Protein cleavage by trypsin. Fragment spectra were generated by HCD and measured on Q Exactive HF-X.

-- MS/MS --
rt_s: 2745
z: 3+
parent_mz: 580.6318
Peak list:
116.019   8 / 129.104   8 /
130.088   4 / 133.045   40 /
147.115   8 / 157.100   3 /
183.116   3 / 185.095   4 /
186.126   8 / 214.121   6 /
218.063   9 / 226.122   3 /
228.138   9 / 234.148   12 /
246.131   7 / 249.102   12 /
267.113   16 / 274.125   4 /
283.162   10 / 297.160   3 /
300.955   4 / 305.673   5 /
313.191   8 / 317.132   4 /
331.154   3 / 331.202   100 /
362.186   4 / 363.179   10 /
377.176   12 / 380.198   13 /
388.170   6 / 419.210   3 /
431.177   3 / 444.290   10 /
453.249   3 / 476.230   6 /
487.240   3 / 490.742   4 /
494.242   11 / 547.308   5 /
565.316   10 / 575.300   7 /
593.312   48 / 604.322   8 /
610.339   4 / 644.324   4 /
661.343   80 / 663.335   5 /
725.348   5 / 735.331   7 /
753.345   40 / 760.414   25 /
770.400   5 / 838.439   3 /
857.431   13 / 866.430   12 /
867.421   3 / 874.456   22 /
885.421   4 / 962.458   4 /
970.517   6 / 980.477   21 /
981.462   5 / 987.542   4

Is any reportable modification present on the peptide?
Yes. Mods: carbamidomethylation on C7 and carbamidomethylation on C12.

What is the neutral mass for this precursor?
With 1.00728 as the proton mass, (m/z − 1.00728) × 3 = 1738.874 Da.

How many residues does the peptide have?
Its length is 16 residues.

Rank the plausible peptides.
#1 EHIGGVC[Carbamidomethyl]LNVGC[Carbamidomethyl]IPSK: 99%

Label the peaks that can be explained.
129.104: y1-18 | 130.088: y1-17 | 133.045: imm(C(cam)) | 147.115: y1 | 157.100: y3-18^2+ | 185.095: int(PS) | 186.126: int(NV-28) | 214.121: int(NV) | 218.063: int(GC[Carbamidomethyl]) | 228.138: int(LN) | 234.148: y2 | 246.131: int(C[Carbamidomethyl]L-28) | 249.102: b2-18 | 267.113: b2 | 274.125: int(C[Carbamidomethyl]L) | 297.160: b6^2+ | 313.191: y3-18 | 317.132: int(GVC[Carbamidomethyl]) | 331.202: y3 | 362.186: b3-18 | 377.176: b7^2+ | 380.198: b3 | 388.170: int(C[Carbamidomethyl]LN) | 419.210: b4-18 | 431.177: int(NVGC[Carbamidomethyl]) | 444.290: y4 | 476.230: b5-18 | 487.240: int(VC[Carbamidomethyl]LN) | 490.742: b9^2+ | 494.242: b5 | 565.316: a6 | 575.300: b6-18 | 593.312: b6 | 604.322: y5 | 661.343: y6 | 725.348: a7 | 735.331: b7-18 | 753.345: b7 | 760.414: y7 | 838.439: a8 | 857.431: y8-17 | 866.430: b8 | 874.456: y8 | 962.458: b9-18 | 970.517: y9-17 | 980.477: b9 | 987.542: y9

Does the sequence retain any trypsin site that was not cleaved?
None.

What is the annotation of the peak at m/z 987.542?
The peak at m/z 987.542 is assigned to y9, which represents the last 9 residues (LNVGCIPSK), charge 1+.